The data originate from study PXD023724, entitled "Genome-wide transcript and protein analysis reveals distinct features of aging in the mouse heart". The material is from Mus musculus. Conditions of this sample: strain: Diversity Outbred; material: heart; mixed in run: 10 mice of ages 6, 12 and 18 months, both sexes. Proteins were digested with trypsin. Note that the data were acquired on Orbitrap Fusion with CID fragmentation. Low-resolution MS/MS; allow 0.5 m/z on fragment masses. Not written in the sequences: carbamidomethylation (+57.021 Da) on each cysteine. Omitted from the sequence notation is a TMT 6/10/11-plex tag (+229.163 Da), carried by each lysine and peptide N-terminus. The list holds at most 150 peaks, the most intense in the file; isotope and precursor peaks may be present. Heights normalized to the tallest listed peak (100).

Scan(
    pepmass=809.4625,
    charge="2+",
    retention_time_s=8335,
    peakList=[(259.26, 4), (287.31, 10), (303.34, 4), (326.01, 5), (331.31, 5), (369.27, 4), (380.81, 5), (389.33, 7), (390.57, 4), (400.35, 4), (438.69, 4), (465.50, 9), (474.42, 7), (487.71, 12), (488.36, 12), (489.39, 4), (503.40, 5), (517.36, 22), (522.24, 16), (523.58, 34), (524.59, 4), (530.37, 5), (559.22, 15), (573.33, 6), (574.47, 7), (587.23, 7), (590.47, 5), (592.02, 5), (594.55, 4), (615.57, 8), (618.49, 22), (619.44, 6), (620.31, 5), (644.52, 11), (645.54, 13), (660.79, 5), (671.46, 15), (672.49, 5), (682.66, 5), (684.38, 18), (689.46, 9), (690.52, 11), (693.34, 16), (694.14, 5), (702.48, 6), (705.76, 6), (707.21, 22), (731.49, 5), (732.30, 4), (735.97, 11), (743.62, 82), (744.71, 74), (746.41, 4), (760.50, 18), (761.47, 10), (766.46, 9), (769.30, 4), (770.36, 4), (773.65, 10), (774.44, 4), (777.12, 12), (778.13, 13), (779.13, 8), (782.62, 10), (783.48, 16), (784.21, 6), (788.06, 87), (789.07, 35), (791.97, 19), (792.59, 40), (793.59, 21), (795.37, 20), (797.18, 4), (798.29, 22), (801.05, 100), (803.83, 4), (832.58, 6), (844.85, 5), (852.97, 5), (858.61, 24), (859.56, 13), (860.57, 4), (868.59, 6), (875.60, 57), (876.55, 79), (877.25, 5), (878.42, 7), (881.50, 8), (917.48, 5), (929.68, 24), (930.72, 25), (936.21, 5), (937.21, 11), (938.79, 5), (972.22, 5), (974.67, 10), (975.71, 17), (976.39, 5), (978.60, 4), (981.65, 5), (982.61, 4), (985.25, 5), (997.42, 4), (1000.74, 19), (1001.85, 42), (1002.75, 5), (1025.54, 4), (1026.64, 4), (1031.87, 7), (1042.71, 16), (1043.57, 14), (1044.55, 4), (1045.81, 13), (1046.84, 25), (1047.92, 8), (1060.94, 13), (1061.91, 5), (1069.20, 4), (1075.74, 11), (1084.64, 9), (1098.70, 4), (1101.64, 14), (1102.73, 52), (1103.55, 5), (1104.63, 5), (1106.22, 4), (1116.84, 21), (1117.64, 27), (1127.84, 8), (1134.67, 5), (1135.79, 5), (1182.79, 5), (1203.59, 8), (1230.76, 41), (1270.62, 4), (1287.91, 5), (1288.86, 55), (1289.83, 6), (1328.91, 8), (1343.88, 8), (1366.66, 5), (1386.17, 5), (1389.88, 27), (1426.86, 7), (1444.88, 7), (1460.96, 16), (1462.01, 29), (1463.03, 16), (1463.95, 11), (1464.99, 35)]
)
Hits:
1. TWTAADVAAIITR (prob. 0.99)
Modified residues: only the fixed ones
Matched intensity: 21%
Bond coverage: 10 of 12
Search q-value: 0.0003
Protein match: H-2 class I histocompatibility antigen, Q10 alpha chain (H2-Q10, P01898)
Protein positions: 156-168
Species: Mus musculus
Order not fixed by the main ion series: I11-R13
Peaks accounted for: y3 at 389.33; y6 at 644.52; y7 at 743.62; y8 at 858.61; y9 at 929.68; y9(2+) at 465.50; y10 at 1000.74; y11 at 1101.64; y12 at 1287.91; b1 at 331.31; b2 at 517.36; b3 at 618.49; b4 at 689.46; b5 at 760.50; b6 at 875.60; b7 at 974.67; b8 at 1045.81; b9 at 1116.84; y2-NH3 at 259.26; b4-H2O at 671.46; b9-H2O at 1098.70; a1 at 303.34; a3 at 590.47; b3 M+1 at 619.44; b5 M+1 at 761.47; y8 M+1 at 859.56